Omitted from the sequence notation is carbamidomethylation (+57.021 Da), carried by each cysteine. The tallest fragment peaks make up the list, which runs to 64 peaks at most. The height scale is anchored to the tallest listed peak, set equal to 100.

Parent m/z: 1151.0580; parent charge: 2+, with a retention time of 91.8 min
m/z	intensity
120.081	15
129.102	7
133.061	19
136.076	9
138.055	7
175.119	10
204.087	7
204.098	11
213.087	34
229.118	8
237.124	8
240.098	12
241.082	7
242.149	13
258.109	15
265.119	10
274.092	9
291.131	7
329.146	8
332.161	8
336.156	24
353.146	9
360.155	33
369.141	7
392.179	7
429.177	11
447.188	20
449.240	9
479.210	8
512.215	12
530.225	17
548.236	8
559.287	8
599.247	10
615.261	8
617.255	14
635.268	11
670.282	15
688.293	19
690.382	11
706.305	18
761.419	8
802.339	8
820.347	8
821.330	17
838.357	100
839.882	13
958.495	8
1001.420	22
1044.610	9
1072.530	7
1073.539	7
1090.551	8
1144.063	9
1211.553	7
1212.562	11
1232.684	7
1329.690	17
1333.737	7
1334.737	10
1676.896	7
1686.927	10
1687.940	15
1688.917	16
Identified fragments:
y1 +N 133.061
y2 +A 204.098
y3 +S 291.131
y4 +T 392.179
y5 +S 479.210
y8 +PDF 838.357
y9 +Y 1001.420
y11 +PL 1211.553
b2 +TY 265.119
b3 +A 336.156
b4 +L 449.240
b6 +QL 690.382
b7 +A 761.419
b10 +NTN 1090.551
y8-H2O 820.347
y8-NH3 821.330
b5-H2O 559.287
b9-H2O 958.495
a2 237.124
internal PD 213.087
internal LQ 242.149
internal PDF 360.155
internal PDFS 447.188
internal PDFST 548.236
internal PDFSTS 635.268
F immonium 120.081
Y immonium 136.076
Plausible peptides: {"TYALQLANTNPLYPDFSTSAN": "99%"}
Modified residues: none
Elemental formula: C103H153N25O35
Calculated mass: 2300.0961 Da
Error: +2.3 ppm
Matched intensity: 53%
Species: Homo sapiens
Precursor neutral mass: 2300.101 Da
Order not fixed by the main ion series: T1-Y2, Q5-L6, N8-N10, P11-L12, P14-F16

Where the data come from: Sample organism: Homo sapiens. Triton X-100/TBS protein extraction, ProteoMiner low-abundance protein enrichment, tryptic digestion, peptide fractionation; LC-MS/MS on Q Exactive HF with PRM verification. Conditions of this sample: material: bladder tissue; method: LC-MS/MS, Q Exactive HF. How were the ions fragmented? By HCD.